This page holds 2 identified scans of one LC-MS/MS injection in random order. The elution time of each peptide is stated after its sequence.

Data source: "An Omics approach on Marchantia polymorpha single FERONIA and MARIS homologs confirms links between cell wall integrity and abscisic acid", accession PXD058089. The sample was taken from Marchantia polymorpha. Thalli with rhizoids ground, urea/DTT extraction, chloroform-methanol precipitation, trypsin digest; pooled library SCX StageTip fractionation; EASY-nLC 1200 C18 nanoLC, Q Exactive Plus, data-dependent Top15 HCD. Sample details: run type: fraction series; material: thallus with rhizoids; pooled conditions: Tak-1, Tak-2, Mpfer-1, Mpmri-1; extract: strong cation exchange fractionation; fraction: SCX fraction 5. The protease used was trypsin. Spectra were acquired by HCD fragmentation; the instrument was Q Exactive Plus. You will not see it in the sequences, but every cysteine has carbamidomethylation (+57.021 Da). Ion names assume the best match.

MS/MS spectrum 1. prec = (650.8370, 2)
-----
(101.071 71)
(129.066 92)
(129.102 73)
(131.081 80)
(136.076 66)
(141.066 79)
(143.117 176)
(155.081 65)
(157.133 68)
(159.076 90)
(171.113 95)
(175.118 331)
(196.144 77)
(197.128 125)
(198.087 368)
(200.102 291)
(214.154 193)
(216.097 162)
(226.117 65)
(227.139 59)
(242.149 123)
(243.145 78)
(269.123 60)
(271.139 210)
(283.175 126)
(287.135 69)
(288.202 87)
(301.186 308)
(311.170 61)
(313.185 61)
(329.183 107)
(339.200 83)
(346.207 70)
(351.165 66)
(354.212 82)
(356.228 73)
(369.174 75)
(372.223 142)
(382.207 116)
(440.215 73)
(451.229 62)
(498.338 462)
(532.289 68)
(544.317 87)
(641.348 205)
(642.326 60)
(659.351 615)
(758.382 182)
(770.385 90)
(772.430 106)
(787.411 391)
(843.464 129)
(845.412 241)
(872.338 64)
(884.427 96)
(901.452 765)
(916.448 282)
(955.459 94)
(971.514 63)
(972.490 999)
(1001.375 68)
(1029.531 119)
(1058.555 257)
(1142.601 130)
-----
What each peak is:
- y1, 175.118
- y2, 288.202
- y4, 498.338
- y6, 787.411
- y7, 901.452
- y7^2+, 451.229
- y8, 972.490
- y10, 1142.601
- b2, 159.076
- b3, 216.097
- b4, 329.183
- y5-NH3, 641.348
- y6-NH3, 770.385
- y7-NH3, 884.427
- y8-NH3, 955.459
- b2-H2O, 141.066
- b3-H2O, 198.087
- b4-H2O, 311.170
- b5-H2O, 382.207
- a2, 131.081
- a4, 301.186
- precursor-NH3^2+, 642.326
- internal GL-CO, 143.117
- internal GL, 171.113
- internal GLA, 242.149
Hits:
- GTGLANQ[Deamidated]CPIIR (prob. 90%)
RT (min): 59.1

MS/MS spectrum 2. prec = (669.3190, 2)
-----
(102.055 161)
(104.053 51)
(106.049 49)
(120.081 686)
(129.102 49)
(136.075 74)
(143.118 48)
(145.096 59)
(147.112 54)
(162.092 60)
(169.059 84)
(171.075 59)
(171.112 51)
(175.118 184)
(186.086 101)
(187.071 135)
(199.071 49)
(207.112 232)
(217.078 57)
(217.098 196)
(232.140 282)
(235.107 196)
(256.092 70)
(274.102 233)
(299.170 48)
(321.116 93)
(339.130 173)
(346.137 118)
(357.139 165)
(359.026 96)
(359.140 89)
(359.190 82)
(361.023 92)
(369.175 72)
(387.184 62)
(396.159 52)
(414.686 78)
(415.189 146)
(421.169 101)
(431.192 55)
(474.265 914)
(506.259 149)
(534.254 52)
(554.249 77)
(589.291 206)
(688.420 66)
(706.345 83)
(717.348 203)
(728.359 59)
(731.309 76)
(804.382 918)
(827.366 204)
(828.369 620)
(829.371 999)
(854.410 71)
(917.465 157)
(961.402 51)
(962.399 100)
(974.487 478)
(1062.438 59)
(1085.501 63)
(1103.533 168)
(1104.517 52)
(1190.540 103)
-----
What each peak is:
- y1, 175.118
- y4, 474.265
- y5, 589.291
- y6, 717.348
- y7, 804.382
- y8, 917.465
- y9, 974.487
- y10, 1103.533
- b2, 235.107
- b4, 421.169
- b5, 534.254
- b2-H2O, 217.098
- b3-H2O, 346.137
- a2, 207.112
- a5, 506.259
- internal GL-CO, 143.118
- internal GL, 171.112
- internal Q[Deamidated]G, 187.071
- internal SQ[Deamidated]G-H2O, 256.092
- internal SQ[Deamidated]G, 274.102
- internal SQ[Deamidated]GL, 387.184
- imm. F, 120.081
Hits:
- FSQ[Deamidated]GLSQDPTTR (prob. 99%)
RT (min): 42.7